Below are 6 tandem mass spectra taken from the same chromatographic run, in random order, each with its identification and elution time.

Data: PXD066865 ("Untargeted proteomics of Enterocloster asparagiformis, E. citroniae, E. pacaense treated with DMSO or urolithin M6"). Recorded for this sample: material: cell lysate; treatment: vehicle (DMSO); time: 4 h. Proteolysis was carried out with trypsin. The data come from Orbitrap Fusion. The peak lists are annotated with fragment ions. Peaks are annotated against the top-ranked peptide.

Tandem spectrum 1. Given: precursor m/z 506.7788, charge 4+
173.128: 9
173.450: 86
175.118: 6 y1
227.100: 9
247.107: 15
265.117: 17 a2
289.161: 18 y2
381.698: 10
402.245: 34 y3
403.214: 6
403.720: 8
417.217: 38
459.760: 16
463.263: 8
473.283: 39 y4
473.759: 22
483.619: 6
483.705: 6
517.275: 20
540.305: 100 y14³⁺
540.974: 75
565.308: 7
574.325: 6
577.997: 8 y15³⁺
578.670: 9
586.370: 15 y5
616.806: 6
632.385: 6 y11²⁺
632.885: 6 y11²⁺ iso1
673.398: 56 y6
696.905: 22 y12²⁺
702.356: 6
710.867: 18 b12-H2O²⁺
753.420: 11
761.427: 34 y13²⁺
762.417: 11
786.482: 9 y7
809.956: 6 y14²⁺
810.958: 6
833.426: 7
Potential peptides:
#1 EYLPEEIRHAISLAINR (99%)
RT (min): 130.9

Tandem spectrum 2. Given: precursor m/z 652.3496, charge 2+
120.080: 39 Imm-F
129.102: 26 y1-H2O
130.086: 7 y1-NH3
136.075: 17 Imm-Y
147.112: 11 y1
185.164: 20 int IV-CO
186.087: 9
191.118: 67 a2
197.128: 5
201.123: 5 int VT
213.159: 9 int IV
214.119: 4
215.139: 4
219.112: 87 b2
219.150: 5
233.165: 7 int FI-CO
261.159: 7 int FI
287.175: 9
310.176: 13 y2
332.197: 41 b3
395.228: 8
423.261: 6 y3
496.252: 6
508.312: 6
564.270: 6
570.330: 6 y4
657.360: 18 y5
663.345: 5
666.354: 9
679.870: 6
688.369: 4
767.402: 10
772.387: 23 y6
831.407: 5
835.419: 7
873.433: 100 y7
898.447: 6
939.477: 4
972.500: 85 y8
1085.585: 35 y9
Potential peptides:
#1 AFIVTDSFLYK (99%)
RT (min): 118.8

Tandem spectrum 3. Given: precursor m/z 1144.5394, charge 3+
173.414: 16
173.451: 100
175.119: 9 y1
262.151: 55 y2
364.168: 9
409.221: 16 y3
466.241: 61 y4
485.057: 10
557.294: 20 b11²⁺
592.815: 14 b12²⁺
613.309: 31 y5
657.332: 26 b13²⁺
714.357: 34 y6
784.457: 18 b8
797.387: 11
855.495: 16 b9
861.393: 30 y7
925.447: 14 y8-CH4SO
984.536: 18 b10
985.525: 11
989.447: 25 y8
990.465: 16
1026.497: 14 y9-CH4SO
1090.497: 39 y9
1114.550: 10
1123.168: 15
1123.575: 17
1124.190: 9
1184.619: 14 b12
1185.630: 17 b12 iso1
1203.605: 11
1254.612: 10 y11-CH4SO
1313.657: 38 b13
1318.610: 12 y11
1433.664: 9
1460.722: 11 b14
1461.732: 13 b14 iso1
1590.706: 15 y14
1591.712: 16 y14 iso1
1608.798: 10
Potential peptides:
#1 AALTADKIAEEAEFFSFGTNDLTQM(ox)TFGFSR (99%)
RT (min): 151.8

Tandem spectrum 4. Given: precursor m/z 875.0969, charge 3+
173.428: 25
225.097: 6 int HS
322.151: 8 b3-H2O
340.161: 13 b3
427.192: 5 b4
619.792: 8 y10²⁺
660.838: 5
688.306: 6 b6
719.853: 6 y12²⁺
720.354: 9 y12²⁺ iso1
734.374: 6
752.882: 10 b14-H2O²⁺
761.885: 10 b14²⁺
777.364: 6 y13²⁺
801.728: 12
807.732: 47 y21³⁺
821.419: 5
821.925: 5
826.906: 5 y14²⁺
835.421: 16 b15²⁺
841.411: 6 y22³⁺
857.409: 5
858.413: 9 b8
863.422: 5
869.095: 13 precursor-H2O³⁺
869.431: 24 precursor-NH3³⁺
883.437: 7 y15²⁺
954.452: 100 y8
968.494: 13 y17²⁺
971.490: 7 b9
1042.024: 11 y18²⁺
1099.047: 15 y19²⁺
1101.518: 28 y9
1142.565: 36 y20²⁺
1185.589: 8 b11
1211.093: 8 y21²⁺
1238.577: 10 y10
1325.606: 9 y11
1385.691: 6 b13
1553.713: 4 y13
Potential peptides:
#1 TTHSNFGLLVDLSHFPTTYETSR (99%)
RT (min): 122.2

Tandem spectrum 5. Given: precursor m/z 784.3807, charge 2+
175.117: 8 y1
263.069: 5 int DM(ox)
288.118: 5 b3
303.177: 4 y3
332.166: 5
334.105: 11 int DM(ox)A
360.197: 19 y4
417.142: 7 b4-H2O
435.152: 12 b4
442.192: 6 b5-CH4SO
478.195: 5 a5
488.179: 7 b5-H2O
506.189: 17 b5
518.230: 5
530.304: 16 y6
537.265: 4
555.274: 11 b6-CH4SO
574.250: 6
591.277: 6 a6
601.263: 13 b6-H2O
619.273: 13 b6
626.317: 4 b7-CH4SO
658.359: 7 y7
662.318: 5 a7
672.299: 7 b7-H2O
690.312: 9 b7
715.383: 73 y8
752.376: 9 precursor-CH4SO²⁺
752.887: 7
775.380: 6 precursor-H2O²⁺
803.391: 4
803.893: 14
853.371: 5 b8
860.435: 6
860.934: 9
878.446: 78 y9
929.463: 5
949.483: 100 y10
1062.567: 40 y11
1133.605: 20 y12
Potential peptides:
#1 ATDM(ox)ALAYGQGIGGAR (99%)
RT (min): 74.2

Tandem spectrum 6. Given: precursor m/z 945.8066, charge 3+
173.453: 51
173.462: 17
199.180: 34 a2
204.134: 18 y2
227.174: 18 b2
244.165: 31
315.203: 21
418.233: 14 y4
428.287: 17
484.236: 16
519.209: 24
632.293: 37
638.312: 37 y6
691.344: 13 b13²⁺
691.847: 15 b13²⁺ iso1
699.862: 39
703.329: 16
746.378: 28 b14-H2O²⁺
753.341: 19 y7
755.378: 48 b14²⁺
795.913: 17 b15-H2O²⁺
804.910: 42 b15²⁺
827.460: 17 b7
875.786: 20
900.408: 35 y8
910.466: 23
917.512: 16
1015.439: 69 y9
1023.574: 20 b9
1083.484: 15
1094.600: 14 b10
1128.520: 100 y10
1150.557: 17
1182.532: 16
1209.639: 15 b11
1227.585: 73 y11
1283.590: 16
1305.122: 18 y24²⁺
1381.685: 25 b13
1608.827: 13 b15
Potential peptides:
#1 LLTVEDRPVADGDQVVIDFDGYVDGK (99%)
RT (min): 127.5